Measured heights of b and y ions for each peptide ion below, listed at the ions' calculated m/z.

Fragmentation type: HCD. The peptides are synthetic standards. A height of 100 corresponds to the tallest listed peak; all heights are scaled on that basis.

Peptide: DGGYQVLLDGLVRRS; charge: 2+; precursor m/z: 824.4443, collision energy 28
230.08/2 (b3)
262.15/2 (y2)
393.14/4 (b4)
514.81/1 (y9 2+)
521.20/6 (b5)
564.35/1 (y10 2+)
620.27/11 (b6)
628.38/2 (y11 2+)
687.43/58 (y6)
733.35/7 (b7)
738.42/2 (y13 2+)
766.93/100 (y14 2+)
771.92/8 (b14 2+)
802.45/3 (y7)
846.44/6 (b8)
961.46/11 (b9)

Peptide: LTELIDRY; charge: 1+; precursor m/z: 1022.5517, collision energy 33
215.14/14 (b2)
338.18/100 (y2)
344.18/54 (b3)
457.27/41 (b4)
570.35/13 (b5)
679.38/44 (y5)
841.48/30 (b7)

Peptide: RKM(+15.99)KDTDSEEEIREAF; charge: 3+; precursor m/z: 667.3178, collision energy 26
166.09/16 (y1)
237.12/4 (y2)
338.18/7 (b5 2+)
388.71/3 (b6 2+)
446.22/21 (b7 2+)
447.22/3 (y7 2+)
489.74/10 (b8 2+)
522.27/11 (y4)
554.26/22 (b9 2+)
555.26/5 (y9 2+)
618.78/17 (b10 2+)
635.35/100 (y5)
683.30/13 (b11 2+)
739.84/5 (b12 2+)
764.39/15 (y6)
882.42/5 (b14 2+)
893.44/15 (y7)
917.93/17 (b15 2+)
1022.48/5 (y8)
1109.51/14 (y9)

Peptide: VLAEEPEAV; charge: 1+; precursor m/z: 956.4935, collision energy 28
189.12/2 (y2)
213.16/5 (b2)
284.20/5 (b3)
318.17/2 (y3)
413.24/10 (b4)
415.22/100 (y4)
542.28/16 (b5)
544.26/7 (y5)
639.33/3 (b6)
744.34/3 (y7)
768.38/3 (b7)
839.41/15 (b8)

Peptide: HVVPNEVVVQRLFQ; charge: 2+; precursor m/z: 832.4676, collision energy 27
147.08/2 (y1)
237.13/65 (b2)
294.14/2 (y2)
336.20/82 (b3)
563.33/2 (y4)
629.36/1 (b11 2+)
664.87/7 (y11 2+)
676.34/3 (b6)
685.90/2 (b12 2+)
691.39/3 (y5)
714.40/11 (y12 2+)
759.43/6 (b13 2+)
775.41/2 (b7)
790.46/5 (y6)
874.48/2 (b8)
889.53/7 (y7)
973.55/1 (b9)
988.59/5 (y8)
1117.64/2 (y9)
1231.68/2 (y10)
1328.73/100 (y11)
1427.80/35 (y12)
1526.87/3 (y13)

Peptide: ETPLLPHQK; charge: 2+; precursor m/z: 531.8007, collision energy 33
147.11/15 (y1)
231.10/8 (b2)
275.17/14 (y2)
311.69/1 (y5 2+)
328.15/1 (b3)
412.23/23 (y3)
416.76/68 (y7 2+)
441.23/2 (b4)
467.28/3 (y8 2+)
509.28/100 (y4)
622.37/37 (y5)
735.45/20 (y6)
832.50/38 (y7)
916.49/5 (b8)

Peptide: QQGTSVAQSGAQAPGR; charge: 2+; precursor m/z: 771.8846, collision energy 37
175.12/13 (y1)
257.12/15 (b2)
329.19/58 (y3)
400.23/25 (y4)
415.19/8 (b4)
528.29/12 (y5)
599.33/9 (y6)
656.35/37 (y7)
743.38/63 (y8)
871.44/47 (y9)
942.48/100 (y10)
1041.54/23 (y11)
1128.58/35 (y12)
1229.62/11 (y13)
1286.64/56 (y14)

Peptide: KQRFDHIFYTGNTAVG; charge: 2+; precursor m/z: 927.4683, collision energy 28
175.11/6 (y2)
536.79/6 (b8 2+)
618.32/6 (b9 2+)
668.84/10 (b10 2+)
675.36/29 (b5)
697.35/6 (b11 2+)
754.38/23 (b12 2+)
782.37/10 (y8)
804.90/39 (b13 2+)
812.42/13 (b6)
840.42/100 (b14 2+)
863.42/3 (y15 2+)
889.95/65 (b15 2+)
925.50/29 (b7)
929.44/3 (y9)
1072.57/23 (b8)
1235.63/13 (b9)

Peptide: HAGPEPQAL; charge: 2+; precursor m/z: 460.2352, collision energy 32
132.10/20 (y1)
182.09/2 (b4 2+)
203.14/18 (y2)
209.10/17 (b2)
246.61/2 (b5 2+)
266.12/8 (b3)
295.14/4 (b6 2+)
359.17/3 (b7 2+)
363.18/3 (b4)
394.69/2 (b8 2+)
428.25/5 (y4)
492.22/100 (b5)
589.27/7 (b6)
717.33/29 (b7)
788.37/9 (b8)

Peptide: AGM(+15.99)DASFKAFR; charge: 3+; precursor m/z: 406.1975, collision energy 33
129.07/21 (b2)
175.12/31 (y1)
261.16/4 (y4 2+)
276.10/3 (b3)
322.19/23 (y2)
334.70/10 (y5 2+)
378.21/22 (y6 2+)
391.13/5 (b4)
393.22/100 (y3)
413.73/27 (y7 2+)
471.25/39 (y8 2+)
521.32/61 (y4)
544.76/5 (y9 2+)
573.27/12 (y10 2+)
668.39/46 (y5)
755.42/83 (y6)
826.46/43 (y7)
941.48/60 (y8)

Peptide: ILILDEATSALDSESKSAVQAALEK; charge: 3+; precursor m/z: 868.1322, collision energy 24
227.18/100 (b2)
276.16/2 (y2)
340.26/50 (b3)
389.24/2 (y3)
453.34/10 (b4)
460.28/2 (y4)
531.31/2 (y5)
566.32/2 (y11 2+)
568.37/7 (b5)
659.37/3 (y6)
674.36/2 (y13 2+)
697.41/4 (b6)
731.87/4 (y14 2+)
758.44/3 (y7)
768.45/4 (b7)
788.41/6 (y15 2+)
823.93/9 (y16 2+)
829.48/1 (y8)
867.45/17 (y17 2+)
869.50/1 (b8)
916.51/4 (y9)
917.97/31 (y18 2+)
953.49/29 (y19 2+)
1018.01/26 (y20 2+)
1075.53/84 (y21 2+)
1132.07/90 (y22 2+)
1188.61/74 (y23 2+)
1245.15/5 (y24 2+)
1347.71/1 (y13)
1462.74/2 (y14)

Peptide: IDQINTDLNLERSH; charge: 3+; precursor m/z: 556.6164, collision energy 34
156.08/74 (y1)
200.11/2 (y3 2+)
229.12/76 (b2)
243.11/28 (y2)
264.63/1 (y4 2+)
321.17/10 (y5 2+)
357.18/100 (b3)
378.19/14 (y6 2+)
399.21/48 (y3)
434.74/27 (y7 2+)
470.26/7 (b4)
492.25/17 (y8 2+)
528.25/75 (y4)
542.77/30 (y9 2+)
584.30/3 (b5)
599.79/48 (y10 2+)
641.34/64 (y5)
656.34/23 (y11 2+)
685.35/1 (b6)
720.37/6 (y12 2+)
755.38/94 (y6)
777.88/14 (y13 2+)
800.38/3 (b7)
868.46/59 (y7)
983.49/48 (y8)
1027.51/2 (b9)
1084.54/36 (y9)
1198.58/57 (y10)
1311.67/11 (y11)

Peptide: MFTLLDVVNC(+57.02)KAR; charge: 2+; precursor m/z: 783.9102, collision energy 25
246.16/8 (y2)
279.12/23 (b2)
380.16/38 (b3)
493.25/23 (b4)
534.28/8 (y4)
537.79/15 (y9 2+)
594.33/23 (y10 2+)
606.33/15 (b5)
644.86/69 (y11 2+)
648.32/38 (y5)
718.39/23 (y12 2+)
721.36/15 (b6)
747.39/54 (y6)
820.43/8 (b7)
846.46/46 (y7)
961.49/100 (y8)
1074.57/62 (y9)
1187.66/15 (y10)
1288.70/15 (y11)